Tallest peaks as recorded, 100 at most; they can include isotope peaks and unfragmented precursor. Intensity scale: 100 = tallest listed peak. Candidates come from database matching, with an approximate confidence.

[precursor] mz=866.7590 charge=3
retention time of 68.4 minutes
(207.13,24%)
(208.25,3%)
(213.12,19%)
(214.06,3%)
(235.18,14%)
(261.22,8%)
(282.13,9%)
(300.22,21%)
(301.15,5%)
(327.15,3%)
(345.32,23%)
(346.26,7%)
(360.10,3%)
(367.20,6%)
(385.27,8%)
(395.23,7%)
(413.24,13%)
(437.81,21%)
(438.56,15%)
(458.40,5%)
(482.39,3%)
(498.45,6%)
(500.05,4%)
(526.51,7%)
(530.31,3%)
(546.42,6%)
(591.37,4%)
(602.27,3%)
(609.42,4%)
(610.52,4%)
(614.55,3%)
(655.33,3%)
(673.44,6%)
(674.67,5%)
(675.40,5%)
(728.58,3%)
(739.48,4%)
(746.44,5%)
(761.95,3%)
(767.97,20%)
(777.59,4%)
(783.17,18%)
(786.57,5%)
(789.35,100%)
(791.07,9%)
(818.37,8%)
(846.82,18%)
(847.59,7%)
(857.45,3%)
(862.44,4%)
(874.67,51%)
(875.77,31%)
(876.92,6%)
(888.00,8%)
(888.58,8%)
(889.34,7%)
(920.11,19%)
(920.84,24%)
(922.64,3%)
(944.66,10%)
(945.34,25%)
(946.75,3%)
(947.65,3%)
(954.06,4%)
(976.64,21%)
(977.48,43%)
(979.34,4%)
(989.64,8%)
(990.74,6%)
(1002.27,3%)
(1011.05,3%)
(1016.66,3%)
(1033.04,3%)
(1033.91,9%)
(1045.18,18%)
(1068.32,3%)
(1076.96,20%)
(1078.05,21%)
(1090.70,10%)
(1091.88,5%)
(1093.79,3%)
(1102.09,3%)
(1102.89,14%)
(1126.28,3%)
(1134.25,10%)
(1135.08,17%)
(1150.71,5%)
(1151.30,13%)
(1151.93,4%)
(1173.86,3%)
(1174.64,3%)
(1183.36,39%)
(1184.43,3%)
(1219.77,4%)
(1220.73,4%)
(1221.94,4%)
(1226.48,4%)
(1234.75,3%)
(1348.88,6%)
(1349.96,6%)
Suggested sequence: FSPDSILM(+15.99)LTEEETDPYRIPTK
How sure: 99%
Molecular formula: C115H180N26O40S | Calculated monoisotopic mass: 2597.2571 Da | Precursor mass error: -0.7 ppm | Share of listed intensity explained: 31% | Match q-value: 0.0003 | Observed mass: 2597.255 Da
What each peak is:
m/z 207.13: a_2
m/z 235.18: b_2
m/z 345.32: y_3
m/z 437.81: y_7^2
m/z 458.40: y_4
m/z 614.55: y_5
m/z 739.48: y_12^2
m/z 777.59: y_6
m/z 846.82: y_14^2
m/z 874.67: y_7
m/z 875.77: y_7 M+1
m/z 920.11: y_15^2
m/z 976.64: y_16^2
m/z 989.64: y_8
m/z 990.74: y_8 M+1
m/z 1076.96: y_18^2
m/z 1090.70: y_9
m/z 1091.88: y_9 M+1
m/z 1134.25: y_19^2
m/z 1219.77: y_10
m/z 1348.88: y_11
m/z 1349.96: y_11 M+1

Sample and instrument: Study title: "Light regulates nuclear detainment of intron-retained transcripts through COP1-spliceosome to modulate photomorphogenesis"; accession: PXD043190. This sample is of Arabidopsis thaliana origin. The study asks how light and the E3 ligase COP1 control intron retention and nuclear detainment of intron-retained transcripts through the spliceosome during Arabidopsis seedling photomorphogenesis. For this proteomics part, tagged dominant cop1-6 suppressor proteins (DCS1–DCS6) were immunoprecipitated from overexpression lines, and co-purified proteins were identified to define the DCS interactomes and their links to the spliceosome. Experimental condition: genotype: DCS4 overexpression (Flag tag); treatment: immunoprecipitation bait DCS4 (Flag tag). Proteolysis was carried out with trypsin. Instrument and fragmentation method: Orbitrap Fusion, HCD. Fragment tolerance: 0.5 m/z.